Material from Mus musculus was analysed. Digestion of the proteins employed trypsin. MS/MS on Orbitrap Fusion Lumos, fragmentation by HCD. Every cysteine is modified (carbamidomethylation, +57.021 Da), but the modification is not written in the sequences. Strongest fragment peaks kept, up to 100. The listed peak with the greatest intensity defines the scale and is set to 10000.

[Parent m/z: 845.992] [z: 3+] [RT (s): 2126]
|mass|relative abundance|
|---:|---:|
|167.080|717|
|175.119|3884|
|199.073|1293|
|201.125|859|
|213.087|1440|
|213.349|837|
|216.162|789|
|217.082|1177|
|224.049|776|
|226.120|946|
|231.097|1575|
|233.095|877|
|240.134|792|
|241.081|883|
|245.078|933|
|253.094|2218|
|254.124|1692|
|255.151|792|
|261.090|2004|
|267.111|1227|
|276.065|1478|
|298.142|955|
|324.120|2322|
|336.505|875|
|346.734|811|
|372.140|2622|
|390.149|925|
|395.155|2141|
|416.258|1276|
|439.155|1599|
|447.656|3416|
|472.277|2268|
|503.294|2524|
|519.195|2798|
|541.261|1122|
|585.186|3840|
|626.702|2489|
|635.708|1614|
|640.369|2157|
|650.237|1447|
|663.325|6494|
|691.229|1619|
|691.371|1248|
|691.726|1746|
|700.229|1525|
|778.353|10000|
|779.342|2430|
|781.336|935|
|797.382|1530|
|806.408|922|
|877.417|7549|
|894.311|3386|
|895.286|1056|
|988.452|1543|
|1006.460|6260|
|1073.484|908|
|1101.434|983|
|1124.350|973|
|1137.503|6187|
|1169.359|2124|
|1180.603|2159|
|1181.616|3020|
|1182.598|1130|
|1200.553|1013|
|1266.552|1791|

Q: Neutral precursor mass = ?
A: That works out to 2534.954 Da: (m/z − 1.00728) × 3.

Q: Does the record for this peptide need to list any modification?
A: No, none to report.

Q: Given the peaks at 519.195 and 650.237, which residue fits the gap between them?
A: The observed gap, 131.042, agrees with the residue mass of methionine (M), 131.040.

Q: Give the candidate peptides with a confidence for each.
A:
1) HDHEMEDCDTEMEVDCSQLR (0.99)

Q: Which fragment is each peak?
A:
mz,ion
778.353,y6+
877.417,y7+
663.325,y5+
1006.460,y8+
1137.503,y9+
175.119,y1+
585.186,b9++
447.656,b7++
894.311,b7+
519.195,b4+
372.140,b3-H2O+
503.294,y4+
626.702,b10-H2O++
253.094,b2+
1169.359,b9+
261.090,int. EM
1266.552,y10+
691.726,b11-H2O++ isotope
691.229,b11-H2O++
635.708,b10++
231.097,int. TE
988.452,y8-H2O+
700.229,b11++
276.065,int. DC
650.237,b5+
213.087,int. TE-H2O
199.073,int. DT-H2O
416.258,y3+
267.111,int. HE
217.082,int. DT
245.078,int. ED
390.149,b3+
233.095,int. EM-CO

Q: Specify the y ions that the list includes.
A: y1, y3, y4, y5, y6, y7, y8, y9 and y10.

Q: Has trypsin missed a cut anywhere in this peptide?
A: None.

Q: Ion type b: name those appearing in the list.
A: b2, b3, b4, b5, b7, b9, b10 and b11.